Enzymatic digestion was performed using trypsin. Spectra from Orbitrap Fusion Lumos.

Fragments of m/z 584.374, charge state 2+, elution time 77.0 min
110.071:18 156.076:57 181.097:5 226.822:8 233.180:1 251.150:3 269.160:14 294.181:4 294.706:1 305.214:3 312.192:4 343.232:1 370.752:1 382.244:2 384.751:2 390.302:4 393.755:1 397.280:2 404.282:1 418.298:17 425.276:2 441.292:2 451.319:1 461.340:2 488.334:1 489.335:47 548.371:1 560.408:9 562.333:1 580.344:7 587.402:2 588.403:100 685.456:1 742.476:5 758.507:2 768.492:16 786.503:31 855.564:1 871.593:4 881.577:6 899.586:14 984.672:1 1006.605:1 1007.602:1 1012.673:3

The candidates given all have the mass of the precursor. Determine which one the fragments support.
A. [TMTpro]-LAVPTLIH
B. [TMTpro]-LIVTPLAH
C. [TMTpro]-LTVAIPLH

Pick A, [TMTpro]-LAVPTLIH. Match counts for b and y ions: 11 for A, 3 for B and 5 for C.

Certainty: secure
Explained peaks:
110.071  imm. H
156.076  y(1)
251.150  y(2)-H2O
269.160  y(2)
294.181  int. PTL-H2O
305.214  intact tag
312.192  int. PTL
382.244  y(3)
390.302  a(1)
418.298  b(1)
425.276  int. PTLI
461.340  a(2)
489.335  b(2)
560.408  a(3)
562.333  y(5)-H2O
580.344  y(5)
588.403  b(3)
685.456  b(4)
758.507  a(5)
768.492  b(5)-H2O
786.503  b(5)
871.593  a(6)
881.577  b(6)-H2O
899.586  b(6)
984.672  a(7)
1012.673  b(7)